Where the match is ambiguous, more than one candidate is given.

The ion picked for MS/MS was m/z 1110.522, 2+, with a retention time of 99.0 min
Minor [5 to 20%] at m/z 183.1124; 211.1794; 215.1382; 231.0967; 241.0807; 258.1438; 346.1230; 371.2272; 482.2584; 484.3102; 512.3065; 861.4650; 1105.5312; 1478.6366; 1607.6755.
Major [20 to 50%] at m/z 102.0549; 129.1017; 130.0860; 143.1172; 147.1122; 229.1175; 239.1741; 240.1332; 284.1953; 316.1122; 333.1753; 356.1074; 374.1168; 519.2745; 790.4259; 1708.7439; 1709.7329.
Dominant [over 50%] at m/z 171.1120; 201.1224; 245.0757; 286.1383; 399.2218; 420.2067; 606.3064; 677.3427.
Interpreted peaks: 147.1122: y1 +K | 333.1753: y3 +GE | 420.2067: y4 +S | 519.2745: y5 +V | 606.3064: y6 +S | 677.3427: y7 +A | 790.4259: y8 +I | 861.4650: y9 +A | 1105.5312: y11 +DE | 1478.6366: y14 +DEE | 1607.6755: y15 +E | 1708.7439: y16 +T | 171.1120: b2 +LG | 284.1953: b3 +L | 399.2218: b4 +D | 512.3065: b5 +I | 129.1017: y1-H2O | 130.0860: y1-NH3 | 258.1438: y2-H2O | 143.1172: a2 | 371.2272: a4 | 484.3102: a5 | 201.1224: int(LD-CO) | 215.1382: int(IT) | 229.1175: int(LD) | 231.0967: int(TE) | 245.0757: int(ED) | 286.1383: int(GLD) | 316.1122: int(DEA) | 346.1230: int(TED) | 356.1074: int(EDE-H2O) | 374.1168: int(EDE) | 102.0549: imm. E | 1709.7329: y16 iso1
Putative IDs: {"LGLDITEDEEDEAIASVSGEK": 0.99}
Elemental formula: C92H150N22O41
Share of listed intensity explained: 91%
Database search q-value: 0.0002
Protein match: Heat shock protein 90 (bma-hsp-90, A0A0H5S7Y7)
Location: 676-696
Observed mass: 2219.029 Da
Order taken from the database: L1-G2, D8-E10, D11-E12, G19-E20

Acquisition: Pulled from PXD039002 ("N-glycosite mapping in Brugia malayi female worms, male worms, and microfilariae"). The sample was taken from Brugia malayi. Sample conditions: material: microfilariae; time: microfilariae; treatment: PNGase F deglycosylation in 18O water; extract: total tryptic peptides (no enrichment). Digested with trypsin. Measured on Q Exactive (HCD).